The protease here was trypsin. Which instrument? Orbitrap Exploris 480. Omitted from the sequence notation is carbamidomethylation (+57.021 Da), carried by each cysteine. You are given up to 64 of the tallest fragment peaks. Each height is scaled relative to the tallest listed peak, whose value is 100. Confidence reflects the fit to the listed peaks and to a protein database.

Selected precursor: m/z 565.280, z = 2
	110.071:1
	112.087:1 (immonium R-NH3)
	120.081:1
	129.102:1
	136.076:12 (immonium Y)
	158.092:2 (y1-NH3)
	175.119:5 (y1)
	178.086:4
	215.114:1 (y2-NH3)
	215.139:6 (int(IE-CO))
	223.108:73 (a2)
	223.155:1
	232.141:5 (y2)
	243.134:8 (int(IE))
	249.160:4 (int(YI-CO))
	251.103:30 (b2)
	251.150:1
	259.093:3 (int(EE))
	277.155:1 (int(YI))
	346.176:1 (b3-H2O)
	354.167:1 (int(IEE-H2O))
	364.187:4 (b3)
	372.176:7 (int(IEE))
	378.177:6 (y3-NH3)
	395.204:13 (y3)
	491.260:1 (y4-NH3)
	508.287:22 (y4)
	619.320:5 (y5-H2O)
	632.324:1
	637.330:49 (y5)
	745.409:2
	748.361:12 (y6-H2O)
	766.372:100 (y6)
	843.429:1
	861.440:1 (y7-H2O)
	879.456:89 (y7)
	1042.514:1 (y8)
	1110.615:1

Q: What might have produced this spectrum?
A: SYIEEIYGR
Assignment confidence: confident
Also possible: none found

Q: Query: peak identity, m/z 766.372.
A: The ion y6 gives the peak at m/z 766.372; it corresponds to the last 6 residues (EEIYGR), charge 1+.

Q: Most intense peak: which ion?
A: Assignment for m/z 766.372: y6, i.e. the last 6 residues (EEIYGR), charge 1+.

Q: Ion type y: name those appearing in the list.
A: y1, y2, y3, y4, y5, y6, y7 and y8.

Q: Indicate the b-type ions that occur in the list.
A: b2 and b3.